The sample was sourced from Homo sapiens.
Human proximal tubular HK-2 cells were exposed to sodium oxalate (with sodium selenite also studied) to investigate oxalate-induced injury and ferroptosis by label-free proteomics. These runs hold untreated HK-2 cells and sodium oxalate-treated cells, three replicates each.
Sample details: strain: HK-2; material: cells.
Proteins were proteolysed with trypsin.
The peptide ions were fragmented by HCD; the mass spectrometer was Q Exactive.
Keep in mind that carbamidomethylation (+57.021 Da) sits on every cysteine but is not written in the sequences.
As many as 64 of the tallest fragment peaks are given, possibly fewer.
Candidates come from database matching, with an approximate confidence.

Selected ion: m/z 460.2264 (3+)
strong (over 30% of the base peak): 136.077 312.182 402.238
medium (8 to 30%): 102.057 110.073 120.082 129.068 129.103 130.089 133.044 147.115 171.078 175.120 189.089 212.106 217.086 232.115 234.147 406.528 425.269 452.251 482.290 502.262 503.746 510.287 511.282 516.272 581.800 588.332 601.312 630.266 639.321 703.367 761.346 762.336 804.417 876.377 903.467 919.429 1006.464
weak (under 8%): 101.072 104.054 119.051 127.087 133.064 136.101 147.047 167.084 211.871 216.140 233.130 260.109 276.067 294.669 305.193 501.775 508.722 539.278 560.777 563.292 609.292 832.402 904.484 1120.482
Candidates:
* TDCVVMRDPASK | 0.99
Elemental formula: C55H95N17O20S2
Calculated monoisotopic mass: 1377.6381 Da
Precursor error: +14.0 ppm
Share of listed intensity explained: 29%
Bond coverage: 8 of 11
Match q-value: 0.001
Protein match: Heterogeneous nuclear ribonucleoproteins A2/B1 (HNRNPA2B1, P22626)
Taxon: Homo sapiens
Measured neutral mass: 1377.657 Da
Termini: one end was not made by the enzyme
Interpreted peaks: y_1 at 147.115, y_2 at 234.147, y_4 at 402.238, y_7 at 804.417, y_8 at 903.467, y_8++ at 452.251, y_9++ at 501.775, y_10++ at 581.800, y_11++ at 639.321, b_2 at 217.086, y_1-H2O at 129.103, y_1-NH3 at 130.089, y_2-H2O at 216.140, a_2 at 189.089, M immonium at 104.054, C(cam) immonium at 133.044